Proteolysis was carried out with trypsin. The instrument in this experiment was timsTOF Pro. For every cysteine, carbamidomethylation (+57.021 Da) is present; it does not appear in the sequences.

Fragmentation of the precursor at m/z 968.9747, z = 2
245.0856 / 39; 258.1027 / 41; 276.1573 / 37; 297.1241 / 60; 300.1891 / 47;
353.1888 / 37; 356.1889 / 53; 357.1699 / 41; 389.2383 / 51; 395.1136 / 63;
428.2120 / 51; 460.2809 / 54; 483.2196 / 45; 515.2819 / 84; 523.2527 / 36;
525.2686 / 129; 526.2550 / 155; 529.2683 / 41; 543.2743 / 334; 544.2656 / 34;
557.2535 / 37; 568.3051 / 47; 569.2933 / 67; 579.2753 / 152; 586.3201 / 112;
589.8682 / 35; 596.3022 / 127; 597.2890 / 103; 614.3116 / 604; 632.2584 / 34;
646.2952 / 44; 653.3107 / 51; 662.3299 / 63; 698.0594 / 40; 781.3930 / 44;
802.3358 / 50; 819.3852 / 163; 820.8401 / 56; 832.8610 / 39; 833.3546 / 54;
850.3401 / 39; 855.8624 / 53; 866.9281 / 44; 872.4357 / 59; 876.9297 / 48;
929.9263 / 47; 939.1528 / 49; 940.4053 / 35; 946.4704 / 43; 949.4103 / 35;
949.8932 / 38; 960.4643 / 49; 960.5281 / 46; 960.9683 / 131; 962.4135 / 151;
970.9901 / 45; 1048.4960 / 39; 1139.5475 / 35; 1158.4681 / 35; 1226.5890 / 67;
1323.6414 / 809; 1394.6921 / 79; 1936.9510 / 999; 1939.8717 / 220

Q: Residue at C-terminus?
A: K (lysine).

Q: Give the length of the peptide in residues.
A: Number of residues: 18.

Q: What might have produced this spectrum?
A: SVLNEAPSSYQTEAALEK [0.99]

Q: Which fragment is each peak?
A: 276.1573 [y_2], 300.1891 [b_3], 389.2383 [y_3], 428.2120 [int(LNEA)], 460.2809 [y_4], 515.2819 [a_5], 525.2686 [b_5-H2O], 526.2550 [b_5-NH3], 543.2743 [b_5], 586.3201 [a_6], 596.3022 [b_6-H2O], 597.2890 [b_6-NH3], 614.3116 [b_6], 653.3107 [y_12-H2O 2+], 662.3299 [y_12 2+], 819.3852 [y_15 2+], 866.9281 [y_16-H2O 2+], 872.4357 [y_8-NH3], 960.4643 [prec-NH3 2+], 1048.4960 [b_10], 1139.5475 [y_10], 1226.5890 [y_11], 1323.6414 [y_12], 1394.6921 [y_13], 1936.9510 [prec]

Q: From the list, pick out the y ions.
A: y2, y3, y4, y10, y11, y12, y13 and y15.